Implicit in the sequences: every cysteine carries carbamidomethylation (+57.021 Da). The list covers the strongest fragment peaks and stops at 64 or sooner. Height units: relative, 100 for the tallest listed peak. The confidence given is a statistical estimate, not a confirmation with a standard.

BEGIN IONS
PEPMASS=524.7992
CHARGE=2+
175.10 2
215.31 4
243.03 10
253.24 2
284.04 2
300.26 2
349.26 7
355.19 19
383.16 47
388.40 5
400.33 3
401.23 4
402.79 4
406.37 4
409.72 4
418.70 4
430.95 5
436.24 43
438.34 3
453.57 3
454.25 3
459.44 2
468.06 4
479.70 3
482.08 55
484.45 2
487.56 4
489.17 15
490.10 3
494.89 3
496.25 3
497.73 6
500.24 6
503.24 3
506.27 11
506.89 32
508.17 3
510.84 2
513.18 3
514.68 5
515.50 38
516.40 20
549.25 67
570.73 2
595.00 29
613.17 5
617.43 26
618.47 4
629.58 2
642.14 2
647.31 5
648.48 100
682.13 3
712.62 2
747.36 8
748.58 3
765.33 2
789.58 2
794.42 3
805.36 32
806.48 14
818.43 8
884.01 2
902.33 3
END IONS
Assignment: ETAVVLSTTK - 0.99
Modifications: none; Calculated monoisotopic mass: 1047.5812 Da; Mass error: +2.5 ppm; Intensity explained: 54%; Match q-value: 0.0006; Protein's organism: Oryza sativa; Precursor neutral mass: 1047.584 Da
Ion assignments: 648.48 (y6+), 549.25 (y5+), 482.08 (b5-H2O+), 383.16 (b4-H2O+), 436.24 (y4+), 515.50 (precursor-H2O++), 818.43 (y8+), 747.36 (y7+), 349.26 (y3+), 500.24 (b5+), 613.17 (b6+), 401.23 (b4+), 284.04 (b3-H2O+)

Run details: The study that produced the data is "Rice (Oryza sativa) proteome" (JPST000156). The sample was prepared from Oryza sativa. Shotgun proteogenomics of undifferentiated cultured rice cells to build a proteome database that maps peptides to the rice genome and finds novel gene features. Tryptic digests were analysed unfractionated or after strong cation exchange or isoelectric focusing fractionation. The sample: material: undifferentiated cultured cells; extract: tryptic digest; fraction: IEF fraction 4. Digestion of the proteins employed trypsin. Note that the instrument was LTQ Orbitrap. The fragment scans are low resolution (about ±0.5 m/z).